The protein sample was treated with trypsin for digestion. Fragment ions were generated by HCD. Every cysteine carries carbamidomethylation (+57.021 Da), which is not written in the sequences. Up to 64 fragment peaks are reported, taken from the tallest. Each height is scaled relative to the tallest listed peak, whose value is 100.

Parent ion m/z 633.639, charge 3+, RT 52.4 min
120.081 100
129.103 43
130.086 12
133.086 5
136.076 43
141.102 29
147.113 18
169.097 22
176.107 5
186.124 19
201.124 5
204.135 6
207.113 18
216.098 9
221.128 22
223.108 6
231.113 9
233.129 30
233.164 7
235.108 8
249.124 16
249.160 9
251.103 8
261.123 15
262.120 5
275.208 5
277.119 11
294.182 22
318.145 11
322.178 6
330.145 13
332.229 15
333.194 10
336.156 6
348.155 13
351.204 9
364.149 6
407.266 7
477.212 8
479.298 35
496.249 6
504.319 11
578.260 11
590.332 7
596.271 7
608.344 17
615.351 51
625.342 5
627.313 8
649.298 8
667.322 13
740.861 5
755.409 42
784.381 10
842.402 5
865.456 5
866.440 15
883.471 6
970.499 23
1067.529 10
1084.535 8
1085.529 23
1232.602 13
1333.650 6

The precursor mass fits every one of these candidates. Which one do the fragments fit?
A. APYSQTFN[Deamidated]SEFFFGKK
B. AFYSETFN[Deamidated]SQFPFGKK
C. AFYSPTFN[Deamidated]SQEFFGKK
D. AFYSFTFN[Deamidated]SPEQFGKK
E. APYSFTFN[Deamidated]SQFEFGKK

E

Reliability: firm
Fragment matches: 120.081 (imm F), 136.076 (imm Y), 129.103 (y1-H2O), 755.409 (y6), 479.298 (y4), 233.129 (internal-PY-CO), 141.102 (a2), 970.499 (y8), 1085.529 (y9), 169.097 (b2), 221.128 (internal-FT-CO), 186.124 (internal-GK), 147.113 (y1), 207.113 (internal-SF-CO), 608.344 (y5), 249.124 (internal-FT), 866.440 (y7-NH3), 261.123 (internal-PY), 332.229 (y3), 348.155 (internal-PYS), 1232.602 (y10), 330.145 (internal-PYS-H2O), 667.322 (y11 2+), 130.086 (y1-NH3), 277.119 (internal-FE), 318.145 (internal-SFT-H2O), 784.381 (y13 2+), 333.194 (internal-FGK), 231.113 (internal-FT-H2O), 216.098 (internal-SQ), 235.108 (internal-SF), 251.103 (internal-YS), 649.298 (b6-H2O), 590.332 (y5-H2O), 596.271 (internal-PYSFT), 336.156 (internal-SFT), 1333.650 (y11), 883.471 (y7), 223.108 (internal-YS-CO), 364.149 (internal-TFN[Deamidated]), 865.456 (y7-H2O), 275.208 (y2), 740.861 (y12 2+)